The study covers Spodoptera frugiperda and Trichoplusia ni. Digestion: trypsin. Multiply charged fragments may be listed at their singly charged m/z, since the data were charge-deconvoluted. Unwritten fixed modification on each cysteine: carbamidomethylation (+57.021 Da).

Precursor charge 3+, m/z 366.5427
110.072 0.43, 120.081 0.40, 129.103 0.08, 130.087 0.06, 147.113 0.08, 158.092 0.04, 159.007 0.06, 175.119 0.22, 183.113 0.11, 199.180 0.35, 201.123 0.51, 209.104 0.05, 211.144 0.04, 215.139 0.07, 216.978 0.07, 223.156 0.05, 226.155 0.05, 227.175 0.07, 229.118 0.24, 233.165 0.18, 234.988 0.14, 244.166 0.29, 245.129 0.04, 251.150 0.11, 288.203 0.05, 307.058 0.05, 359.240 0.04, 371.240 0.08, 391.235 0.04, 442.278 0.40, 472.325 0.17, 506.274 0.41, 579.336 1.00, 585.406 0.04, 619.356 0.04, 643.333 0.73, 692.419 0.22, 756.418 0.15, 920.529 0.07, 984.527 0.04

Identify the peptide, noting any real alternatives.
LDLLHAM(+15.99)LR
Assignment confidence: very strong, 99%

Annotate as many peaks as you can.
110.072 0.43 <H immonium>, 120.081 0.40 <?>, 129.103 0.08 <?>, 130.087 0.06 <?>, 147.113 0.08 <?>, 158.092 0.04 <y1-NH3>, 159.007 0.06 <?>, 175.119 0.22 <y1>, 183.113 0.11 <?>, 199.180 0.35 <?>, 201.123 0.51 <a2>, 209.104 0.05 <?>, 211.144 0.04 <?>, 215.139 0.07 <?>, 216.978 0.07 <?>, 223.156 0.05 <?>, 226.155 0.05 <?>, 227.175 0.07 <?>, 229.118 0.24 <b2>, 233.165 0.18 <?>, 234.988 0.14 <?>, 244.166 0.29 <?>, 245.129 0.04 <y4-NH3++>, 251.150 0.11 <?>, 288.203 0.05 <y2>, 307.058 0.05 <?>, 359.240 0.04 <?>, 371.240 0.08 <y3-CH4SO>, 391.235 0.04 <?>, 442.278 0.40 <y4-CH4SO>, 472.325 0.17 <?>, 506.274 0.41 <y4>, 579.336 1.00 <y5-CH4SO>, 585.406 0.04 <?>, 619.356 0.04 <?>, 643.333 0.73 <y5>, 692.419 0.22 <y6-CH4SO>, 756.418 0.15 <y6>, 920.529 0.07 <y8-CH4SO>, 984.527 0.04 <y8>